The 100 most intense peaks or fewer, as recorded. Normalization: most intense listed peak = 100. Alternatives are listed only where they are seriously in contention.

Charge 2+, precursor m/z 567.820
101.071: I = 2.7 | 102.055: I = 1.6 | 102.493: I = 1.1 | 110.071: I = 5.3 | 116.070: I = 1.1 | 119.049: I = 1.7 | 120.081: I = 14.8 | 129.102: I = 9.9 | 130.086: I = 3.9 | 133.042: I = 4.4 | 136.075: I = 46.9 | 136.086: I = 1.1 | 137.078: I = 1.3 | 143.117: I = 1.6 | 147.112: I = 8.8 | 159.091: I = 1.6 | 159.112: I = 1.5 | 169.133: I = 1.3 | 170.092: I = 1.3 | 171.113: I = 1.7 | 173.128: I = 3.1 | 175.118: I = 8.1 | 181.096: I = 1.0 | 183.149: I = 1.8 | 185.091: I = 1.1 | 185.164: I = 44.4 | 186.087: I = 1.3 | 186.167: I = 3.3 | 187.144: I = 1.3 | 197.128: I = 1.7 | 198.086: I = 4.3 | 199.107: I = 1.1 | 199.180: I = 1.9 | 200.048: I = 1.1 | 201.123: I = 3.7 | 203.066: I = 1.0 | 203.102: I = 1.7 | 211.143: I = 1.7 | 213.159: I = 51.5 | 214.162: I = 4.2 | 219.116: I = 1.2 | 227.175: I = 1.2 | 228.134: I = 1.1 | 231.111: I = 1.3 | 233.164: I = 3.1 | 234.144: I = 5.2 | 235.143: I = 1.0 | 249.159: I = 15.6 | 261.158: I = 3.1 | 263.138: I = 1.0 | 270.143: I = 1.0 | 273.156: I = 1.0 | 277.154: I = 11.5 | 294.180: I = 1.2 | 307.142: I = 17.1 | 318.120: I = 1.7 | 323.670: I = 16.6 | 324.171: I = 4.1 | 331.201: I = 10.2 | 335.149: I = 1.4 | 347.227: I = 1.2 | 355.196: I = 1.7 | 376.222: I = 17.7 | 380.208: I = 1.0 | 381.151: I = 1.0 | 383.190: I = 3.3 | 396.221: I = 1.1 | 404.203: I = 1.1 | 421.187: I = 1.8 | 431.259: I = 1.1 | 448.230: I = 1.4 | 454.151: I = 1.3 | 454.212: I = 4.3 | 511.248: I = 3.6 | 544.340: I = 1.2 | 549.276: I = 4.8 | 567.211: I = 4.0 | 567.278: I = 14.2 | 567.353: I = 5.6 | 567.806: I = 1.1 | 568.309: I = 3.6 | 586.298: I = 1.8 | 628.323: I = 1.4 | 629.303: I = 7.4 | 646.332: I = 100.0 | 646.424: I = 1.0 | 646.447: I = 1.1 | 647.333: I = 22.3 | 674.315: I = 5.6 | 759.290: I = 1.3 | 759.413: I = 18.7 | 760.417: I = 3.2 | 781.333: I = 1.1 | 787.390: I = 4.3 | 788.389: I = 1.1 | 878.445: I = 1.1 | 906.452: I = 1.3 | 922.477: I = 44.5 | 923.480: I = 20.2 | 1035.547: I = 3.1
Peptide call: VLYLPTLC(cam)R
Confidence: 0.99
Theoretical neutral mass: 1133.6267 Da; Explained intensity: 70%; Backbone bonds with an ion: 8 of 8; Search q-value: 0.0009; Protein: Large ribosomal subunit protein eL8 (rpl7a, Q54ZD1); Residues: 186-194; Taxon: Dictyostelium discoideum; Termini: one end was not made by the enzyme; Stretches of unproven order: none
Peak annotations:
imm. C(cam)	133.042
imm. Y	136.075
imm. Y M+1	137.078
internal PT-CO	171.113
y1	175.118
internal PT-H2O	181.096
internal LP-CO	183.149
a2	185.164
a2 M+1	186.167
internal PT	199.107
internal LP	211.143
b2	213.159
b2 M+1	214.162
internal LY-CO	249.159
internal LY	277.154
y2-NH3	318.120
y5^2	323.670
y5^2 M+1	324.171
y2	335.149
b3	376.222
y6^2	380.208
y3	448.230
y4	549.276
y5-H2O	628.323
y5-NH3	629.303
y5	646.332
y5 M+1	647.333
y6	759.413
y6 M+1	760.417
y7	922.477
y7 M+1	923.480
y8	1035.547

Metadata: Organisms in this study: Dictyostelium discoideum and Salmonella enterica subsp. enterica serovar Typhimurium str. 14028S. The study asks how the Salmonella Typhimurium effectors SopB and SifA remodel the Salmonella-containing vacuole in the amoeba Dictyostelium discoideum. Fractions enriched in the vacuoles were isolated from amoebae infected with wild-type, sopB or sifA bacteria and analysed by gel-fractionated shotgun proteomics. Sample details: fraction: gel slice 7. The proteins had been digested by trypsin. Instrument: Q Exactive (fragmentation by HCD).